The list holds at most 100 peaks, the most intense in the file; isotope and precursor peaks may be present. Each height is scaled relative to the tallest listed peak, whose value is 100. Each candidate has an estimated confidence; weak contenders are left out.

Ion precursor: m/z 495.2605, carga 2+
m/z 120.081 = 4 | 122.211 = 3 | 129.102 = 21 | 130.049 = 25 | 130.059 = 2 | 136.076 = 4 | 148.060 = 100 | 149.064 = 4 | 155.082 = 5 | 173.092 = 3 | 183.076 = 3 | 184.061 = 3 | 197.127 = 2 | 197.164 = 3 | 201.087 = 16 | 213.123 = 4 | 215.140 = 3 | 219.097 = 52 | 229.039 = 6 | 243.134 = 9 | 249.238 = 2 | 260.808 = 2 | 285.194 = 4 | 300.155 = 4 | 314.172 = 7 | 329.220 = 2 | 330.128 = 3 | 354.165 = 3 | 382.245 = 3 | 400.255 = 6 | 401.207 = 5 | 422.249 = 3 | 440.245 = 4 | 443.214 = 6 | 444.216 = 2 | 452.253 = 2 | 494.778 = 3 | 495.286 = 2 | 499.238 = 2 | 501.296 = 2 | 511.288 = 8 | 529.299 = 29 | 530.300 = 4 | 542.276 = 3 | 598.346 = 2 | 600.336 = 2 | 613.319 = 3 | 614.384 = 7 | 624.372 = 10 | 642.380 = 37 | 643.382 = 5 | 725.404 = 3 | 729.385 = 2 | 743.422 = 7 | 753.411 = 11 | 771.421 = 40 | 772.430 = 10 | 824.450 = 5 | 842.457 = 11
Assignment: KTVAELEAE
Confidence: high
Competing matches: nothing close
PTMs: none; Formula: C42H72N10O17; Calculated mass: 988.5077 Da; Bond coverage: 6 of 8; From protein: NAD(P) transhydrogenase, mitochondrial (NNT, Q13423); Species: Homo sapiens; Measured neutral mass: 988.506 Da; Order taken from the database: K1-V3
Peak identities: y1 148.060; y2 219.097; b3 329.220; b4 400.255; b5 529.299; b6 642.380; b7 771.421; b8 842.457; y1-H2O 130.049; y2-H2O 201.087; y3-H2O 330.128; y4-H2O 443.214; b2-NH3 213.123; b4-H2O 382.245; b5-H2O 511.288; b6-H2O 624.372; b7-H2O 753.411; b8-H2O 824.450; a6 614.384; int(EL-CO) 215.140; int(EL) 243.134; int(VAE) 300.155; int(AEL) 314.172; y1 M+1 149.064; y4-H2O M+1 444.216; b5 M+1 530.300; b6 M+1 643.382; b7 M+1 772.430

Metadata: The specimen is from Homo sapiens. Experimental condition: material: frontal cortex; clinical group: Alzheimer's disease. The protease used was Lys-N. Instrument = Orbitrap Eclipse; fragmentation = HCD.